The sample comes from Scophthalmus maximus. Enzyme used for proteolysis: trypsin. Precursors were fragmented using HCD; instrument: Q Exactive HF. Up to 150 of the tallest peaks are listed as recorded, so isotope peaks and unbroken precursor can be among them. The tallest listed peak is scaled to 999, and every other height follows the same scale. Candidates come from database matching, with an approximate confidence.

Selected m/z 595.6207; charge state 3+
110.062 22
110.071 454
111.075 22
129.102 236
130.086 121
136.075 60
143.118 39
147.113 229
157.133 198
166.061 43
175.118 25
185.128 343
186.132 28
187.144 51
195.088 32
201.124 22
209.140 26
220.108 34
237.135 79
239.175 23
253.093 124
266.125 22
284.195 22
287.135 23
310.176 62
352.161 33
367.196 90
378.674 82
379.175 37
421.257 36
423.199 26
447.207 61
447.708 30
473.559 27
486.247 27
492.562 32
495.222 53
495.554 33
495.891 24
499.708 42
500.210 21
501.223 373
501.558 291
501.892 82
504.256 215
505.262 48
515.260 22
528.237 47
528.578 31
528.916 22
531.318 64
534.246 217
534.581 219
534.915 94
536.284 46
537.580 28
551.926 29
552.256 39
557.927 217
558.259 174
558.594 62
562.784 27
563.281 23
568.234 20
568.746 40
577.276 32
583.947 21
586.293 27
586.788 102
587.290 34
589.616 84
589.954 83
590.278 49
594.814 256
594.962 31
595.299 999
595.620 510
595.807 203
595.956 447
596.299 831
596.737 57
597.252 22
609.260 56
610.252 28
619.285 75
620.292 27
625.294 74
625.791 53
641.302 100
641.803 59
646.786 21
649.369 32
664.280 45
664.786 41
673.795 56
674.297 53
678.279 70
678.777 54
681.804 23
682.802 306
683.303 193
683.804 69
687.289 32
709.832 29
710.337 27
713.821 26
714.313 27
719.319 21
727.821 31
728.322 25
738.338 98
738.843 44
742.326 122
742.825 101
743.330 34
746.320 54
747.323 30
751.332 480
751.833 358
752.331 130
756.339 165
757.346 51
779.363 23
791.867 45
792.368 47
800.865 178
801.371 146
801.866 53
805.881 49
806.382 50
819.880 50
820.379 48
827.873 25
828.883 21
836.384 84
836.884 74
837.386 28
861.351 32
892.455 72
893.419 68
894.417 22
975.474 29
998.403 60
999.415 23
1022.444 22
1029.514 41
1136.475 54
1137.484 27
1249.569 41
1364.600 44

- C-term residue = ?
  That is lysine (K).

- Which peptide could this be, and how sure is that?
  1) LAVHDINEHHDHGYK | 0.99

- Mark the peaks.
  {"110.071": "imm(H)", "111.075": "imm(H) 13C", "129.102": "y1-H2O", "130.086": "y1-NH3", "136.075": "imm(Y)", "147.113": "y1", "157.133": "a2", "185.128": "b2", "186.132": "b2 13C", "195.088": "internal HG", "209.140": "internal VH-CO", "237.135": "internal VH", "253.093": "internal HD", "284.195": "b3", "310.176": "y2", "352.161": "internal VHD", "367.196": "y3", "378.674": "y6^2", "379.175": "y6^2 13C", "421.257": "b4", "423.199": "internal AVHD", "447.207": "y7^2", "447.708": "y7^2 13C", "486.247": "y4-H2O", "501.223": "y12^3", "501.558": "y12^3 13C", "501.892": "y12^3 13C2", "504.256": "y4", "505.262": "y4 13C", "515.260": "b9^2", "534.246": "y13^3", "534.581": "y13^3 13C", "534.915": "y13^3 13C2", "536.284": "b5", "557.927": "y14^3", "558.259": "y14^3 13C", "558.594": "y14^3 13C2", "568.746": "y9^2", "589.616": "precursor-H2O^3", "589.954": "precursor-H2O^3 13C", "595.620": "precursor^3", "595.956": "precursor^3 13C", "619.285": "y5", "620.292": "y5 13C", "625.294": "y10^2", "625.791": "y10^2 13C", "641.302": "b11^2", "641.803": "b11^2 13C", "649.369": "b6", "673.795": "y11-H2O^2", "674.297": "y11-H2O^2 13C", "682.802": "y11^2", "683.303": "y11^2 13C", "683.804": "y11^2 13C2", "709.832": "b12^2", "710.337": "b12^2 13C", "738.338": "b13^2", "738.843": "b13^2 13C", "742.326": "y12-H2O^2", "742.825": "y12-H2O^2 13C", "743.330": "y12-H2O^2 13C2", "751.332": "y12^2", "751.833": "y12^2 13C", "752.331": "y12^2 13C2", "756.339": "y6", "757.346": "y6 13C", "791.867": "y13-H2O^2", "792.368": "y13-H2O^2 13C", "800.865": "y13^2", "801.371": "y13^2 13C", "801.866": "y13^2 13C2", "819.880": "b14^2", "820.379": "b14^2 13C", "827.873": "y14-NH3^2", "836.384": "y14^2", "836.884": "y14^2 13C", "837.386": "y14^2 13C2", "892.455": "b8", "1022.444": "y8", "1029.514": "b9", "1136.475": "y9", "1137.484": "y9 13C", "1249.569": "y10", "1364.600": "y11"}